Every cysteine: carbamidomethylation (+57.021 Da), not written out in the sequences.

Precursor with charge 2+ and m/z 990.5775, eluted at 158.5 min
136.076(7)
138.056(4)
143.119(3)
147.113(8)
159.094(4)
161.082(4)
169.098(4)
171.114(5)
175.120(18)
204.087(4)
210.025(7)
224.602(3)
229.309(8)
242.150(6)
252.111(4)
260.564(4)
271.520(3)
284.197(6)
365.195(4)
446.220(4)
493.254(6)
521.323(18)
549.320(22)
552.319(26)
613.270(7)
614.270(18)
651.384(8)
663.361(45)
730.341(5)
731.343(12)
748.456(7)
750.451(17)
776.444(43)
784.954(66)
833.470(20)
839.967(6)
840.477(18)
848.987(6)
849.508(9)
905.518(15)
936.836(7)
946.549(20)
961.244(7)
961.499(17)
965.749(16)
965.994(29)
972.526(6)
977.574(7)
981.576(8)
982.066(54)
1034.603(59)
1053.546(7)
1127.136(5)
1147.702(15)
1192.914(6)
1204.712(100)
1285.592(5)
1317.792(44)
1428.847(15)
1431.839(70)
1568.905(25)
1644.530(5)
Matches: {"VALQHNLGLGGAVVVTLYR": "99%"}
Molecular formula: C90H150N26O24
Calculated monoisotopic mass: 1979.1316 Da
Intensity explained: 79%
Bonds covered: 14 of 18
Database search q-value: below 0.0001
Species: Mus musculus
Fragment annotation: immonium Y (136.076), a(2) (143.119), b(2) (171.114), y(1) (175.120), LQ internal (242.150), HN internal (252.111), b(3) (284.197), HNL internal (365.195), LQHN internal (493.254), a(5) (521.323), b(5) (549.320), y(4) (552.319), y(5) (651.384), b(6) (663.361), a(7) (748.456), y(6) (750.451), b(7) (776.444), y(15)++ (784.954), b(8) (833.470), y(16)-H2O++ (839.967), y(16)-NH3++ (840.477), y(16)++ (848.987), y(7) (849.508), y(17)++ (905.518), b(9) (946.549), y(9) (977.574), precursor-H2O++ (981.576), precursor-NH3++ (982.066), y(10) (1034.603), y(11) (1147.702), y(12) (1204.712), y(13) (1317.792), b(15) (1428.847), y(14) (1431.839), y(15) (1568.905)

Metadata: Organism: Mus musculus. Digestion: trypsin. Instrument: Q Exactive (fragmentation by HCD).